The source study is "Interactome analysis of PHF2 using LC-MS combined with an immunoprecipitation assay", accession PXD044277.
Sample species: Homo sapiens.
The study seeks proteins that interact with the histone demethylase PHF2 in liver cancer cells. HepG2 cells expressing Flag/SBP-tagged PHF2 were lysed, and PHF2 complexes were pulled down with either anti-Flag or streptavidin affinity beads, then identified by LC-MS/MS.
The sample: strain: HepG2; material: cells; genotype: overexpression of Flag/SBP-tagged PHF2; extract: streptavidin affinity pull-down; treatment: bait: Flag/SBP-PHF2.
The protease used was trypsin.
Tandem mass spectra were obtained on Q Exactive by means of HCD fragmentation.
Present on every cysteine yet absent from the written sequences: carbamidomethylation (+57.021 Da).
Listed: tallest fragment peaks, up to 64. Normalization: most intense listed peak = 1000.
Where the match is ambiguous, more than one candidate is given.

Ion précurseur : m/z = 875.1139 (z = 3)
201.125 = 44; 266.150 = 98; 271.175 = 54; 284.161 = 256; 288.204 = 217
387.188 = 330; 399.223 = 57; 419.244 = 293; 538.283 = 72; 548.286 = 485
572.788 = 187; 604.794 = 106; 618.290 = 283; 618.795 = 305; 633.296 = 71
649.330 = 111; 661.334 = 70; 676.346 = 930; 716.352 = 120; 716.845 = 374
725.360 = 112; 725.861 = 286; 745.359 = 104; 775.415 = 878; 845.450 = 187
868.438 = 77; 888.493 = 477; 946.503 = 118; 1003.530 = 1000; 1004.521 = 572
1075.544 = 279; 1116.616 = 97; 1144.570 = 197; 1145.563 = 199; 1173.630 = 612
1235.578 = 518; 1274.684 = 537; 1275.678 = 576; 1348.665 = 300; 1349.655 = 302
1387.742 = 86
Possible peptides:
1) [+43.0058]-LQVEHPVTECITGLDLVQEMIR (prob. 0.55)
Observed mass: 2622.320 Da
Fragment matches:
201.125 → internal-VT
271.175 → y2-NH3
288.204 → y2
387.188 → internal-TGLD
399.223 → internal-GLDL
419.244 → y3
548.286 → y4
618.795 → b10^2+
633.296 → b5-NH3
676.346 → y5
716.845 → b12-H2O^2+
725.861 → b12^2+
745.359 → b13-H2O^2+
775.415 → y6
888.493 → y7
1003.530 → y8
1116.616 → y9
1173.630 → y10
1274.684 → y11
1275.678 → y11 13C
1349.655 → b11
1387.742 → y12